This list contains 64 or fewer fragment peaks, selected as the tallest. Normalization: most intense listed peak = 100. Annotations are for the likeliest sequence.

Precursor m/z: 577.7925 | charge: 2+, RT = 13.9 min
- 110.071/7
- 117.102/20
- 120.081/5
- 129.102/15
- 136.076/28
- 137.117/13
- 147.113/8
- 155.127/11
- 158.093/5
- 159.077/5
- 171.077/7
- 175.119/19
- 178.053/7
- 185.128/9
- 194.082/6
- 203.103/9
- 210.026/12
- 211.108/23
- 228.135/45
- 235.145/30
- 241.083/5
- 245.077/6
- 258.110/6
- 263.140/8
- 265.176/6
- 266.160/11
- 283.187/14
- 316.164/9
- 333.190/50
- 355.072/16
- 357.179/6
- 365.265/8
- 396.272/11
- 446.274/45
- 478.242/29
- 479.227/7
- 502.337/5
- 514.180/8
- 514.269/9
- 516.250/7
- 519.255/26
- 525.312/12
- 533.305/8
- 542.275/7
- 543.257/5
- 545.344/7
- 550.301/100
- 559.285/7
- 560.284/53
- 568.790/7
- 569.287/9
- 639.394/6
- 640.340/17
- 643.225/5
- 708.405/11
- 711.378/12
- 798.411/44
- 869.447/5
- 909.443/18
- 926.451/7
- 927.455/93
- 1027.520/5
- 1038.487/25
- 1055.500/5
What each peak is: 155.13 -> y1+ | 283.19 -> y2+ | 396.27 -> y3+ | 525.31 -> y4+ | 640.34 -> y5+ | 711.38 -> y6+ | 798.41 -> y7+ | 927.46 -> y8+ | 228.14 -> b2+ | 357.18 -> b3+ | 137.12 -> y1-H2O+ | 265.18 -> y2-H2O+ | 266.16 -> y2-NH3+ | 909.44 -> y8-H2O+ | 1038.49 -> y9-NH3+ | 519.26 -> y9-H2O++ | 211.11 -> b2-NH3+ | 568.79 -> precursor-H2O++ | 569.29 -> precursor-NH3++
Putative peptide: VQESADELQK(+8) (confident)
PTMs: a heavy SILAC label on K10
Matched intensity: 39%
Bonds covered: 8 of 9
From protein: ADP-ribosylation factor 5 (ARF5, P84085)
Protein positions: 100-109
Species: Homo sapiens
Observed mass: 1153.570 Da

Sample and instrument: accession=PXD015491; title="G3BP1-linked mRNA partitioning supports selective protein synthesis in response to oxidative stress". This one is from Homo sapiens. Conditions of this sample: strain: PC-3; material: cells; extract: streptavidin pull-down of APEX-biotinylated proteins; silac mix: light empty-vector APEX control and heavy APEX-G3BP1. Protein digestion was performed with trypsin. Spectra from Orbitrap Fusion Lumos, fragmentation method HCD.